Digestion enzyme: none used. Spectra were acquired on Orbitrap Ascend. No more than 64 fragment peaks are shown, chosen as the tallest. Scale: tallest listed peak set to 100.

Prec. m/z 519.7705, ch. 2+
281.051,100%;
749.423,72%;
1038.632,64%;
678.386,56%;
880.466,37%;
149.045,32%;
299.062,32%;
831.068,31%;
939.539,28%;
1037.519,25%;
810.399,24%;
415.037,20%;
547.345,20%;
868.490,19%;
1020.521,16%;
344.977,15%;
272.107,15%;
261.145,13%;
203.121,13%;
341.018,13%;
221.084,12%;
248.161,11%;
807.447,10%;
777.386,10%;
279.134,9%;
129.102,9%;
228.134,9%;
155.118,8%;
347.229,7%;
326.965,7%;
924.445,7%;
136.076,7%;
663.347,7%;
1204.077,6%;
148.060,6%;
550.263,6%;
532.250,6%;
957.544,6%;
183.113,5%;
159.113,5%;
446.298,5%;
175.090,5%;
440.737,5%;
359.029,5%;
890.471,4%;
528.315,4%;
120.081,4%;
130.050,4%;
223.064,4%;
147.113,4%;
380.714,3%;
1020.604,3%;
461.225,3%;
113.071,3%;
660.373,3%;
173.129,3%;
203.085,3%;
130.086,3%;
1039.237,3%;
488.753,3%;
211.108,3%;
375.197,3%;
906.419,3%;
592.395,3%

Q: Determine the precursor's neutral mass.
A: Taking the proton mass 1.00728 off the m/z and then multiplying by 2 gives 1037.526 Da.

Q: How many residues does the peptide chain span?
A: Number of residues: 10.

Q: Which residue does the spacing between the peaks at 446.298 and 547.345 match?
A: The spacing of 101.047 matches threonine (T), whose residue mass is 101.048.

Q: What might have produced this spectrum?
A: GTMAMTVVTK (99%)

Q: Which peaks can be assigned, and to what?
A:
129.102 → y1-H2O
130.086 → y1-NH3
147.113 → y1
248.161 → y2
272.107 → b3-H2O
347.229 → y3
440.737 → y8(2+)
446.298 → y4
547.345 → y5
660.373 → y6-H2O
678.386 → y6
749.423 → y7
880.466 → y8

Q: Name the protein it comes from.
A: Phosphofurin acidic cluster sorting protein 1 (PACS1, Q6VY07), residues 871 to 880.

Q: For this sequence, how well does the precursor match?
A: Calculation gives m/z 519.7697, hence an error of +1.5 ppm.

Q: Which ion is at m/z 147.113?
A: The peak at m/z 147.113 is y1: the last residue (K), charge 1+.